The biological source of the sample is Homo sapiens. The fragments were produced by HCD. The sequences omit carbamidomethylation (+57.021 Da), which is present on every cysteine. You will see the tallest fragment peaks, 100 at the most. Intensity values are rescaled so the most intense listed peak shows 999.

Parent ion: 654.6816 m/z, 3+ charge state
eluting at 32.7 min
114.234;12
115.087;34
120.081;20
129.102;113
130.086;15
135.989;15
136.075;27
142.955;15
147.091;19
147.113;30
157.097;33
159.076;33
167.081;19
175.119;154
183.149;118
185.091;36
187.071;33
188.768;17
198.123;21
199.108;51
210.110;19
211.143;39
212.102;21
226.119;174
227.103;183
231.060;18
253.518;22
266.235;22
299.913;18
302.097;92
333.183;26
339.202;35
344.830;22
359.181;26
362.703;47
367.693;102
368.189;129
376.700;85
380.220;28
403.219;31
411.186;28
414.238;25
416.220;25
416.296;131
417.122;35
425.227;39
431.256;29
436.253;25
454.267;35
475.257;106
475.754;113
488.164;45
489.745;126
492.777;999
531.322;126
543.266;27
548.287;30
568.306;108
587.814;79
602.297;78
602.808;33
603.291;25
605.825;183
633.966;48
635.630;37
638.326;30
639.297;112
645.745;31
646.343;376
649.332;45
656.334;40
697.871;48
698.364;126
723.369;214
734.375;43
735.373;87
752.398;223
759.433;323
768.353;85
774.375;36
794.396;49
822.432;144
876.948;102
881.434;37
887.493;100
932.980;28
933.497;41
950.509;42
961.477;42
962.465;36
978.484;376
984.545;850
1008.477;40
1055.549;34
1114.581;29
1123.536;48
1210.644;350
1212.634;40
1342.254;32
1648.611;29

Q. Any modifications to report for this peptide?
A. Nope.

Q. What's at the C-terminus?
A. Arginine, i.e. R.

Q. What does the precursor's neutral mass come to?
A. Computed: 1961.023 Da. Method: (m/z − 1.00728) × 3.

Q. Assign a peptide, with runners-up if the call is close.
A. PLKDNPSPEPQLDDIKR
ID confidence: 0.99

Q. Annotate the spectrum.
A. y1 +R 175.12 | y3 +IK 416.30 | y4 +D 531.32 | y5 +D 646.34 | y6 +L 759.43 | y6^2 380.22 | y7 +Q 887.49 | y8 +P 984.55 | y8^2 492.78 | y10 +PE 1210.64 | y10^2 605.83 | y11^2 +S 649.33 | y12^2 +P 697.87 | y16^2 932.98 | b2 +PL 211.14 | b4 +KD 454.27 | b5 +N 568.31 | b6^2 +P 333.18 | b7 +S 752.40 | b7^2 376.70 | b8^2 +P 425.23 | b9 +E 978.48 | b9^2 489.75 | b11^2 +PQ 602.30 | y9-18^2 548.29 | b4-18 436.25 | b7-18 734.38 | b7-17 735.37 | b7-18^2 367.69 | b7-17^2 368.19 | b8-18^2 416.22 | a2 183.15 | internal-PS-28 157.10 | internal-PS-18 167.08 | internal-PS 185.09 | internal-PQ-28 198.12 | internal-PE-28 199.11 | internal-NP 212.10 | internal-PQ 226.12 | internal-PE 227.10 | internal-DD 231.06 | internal-PQL 339.20 | internal-PSPE 411.19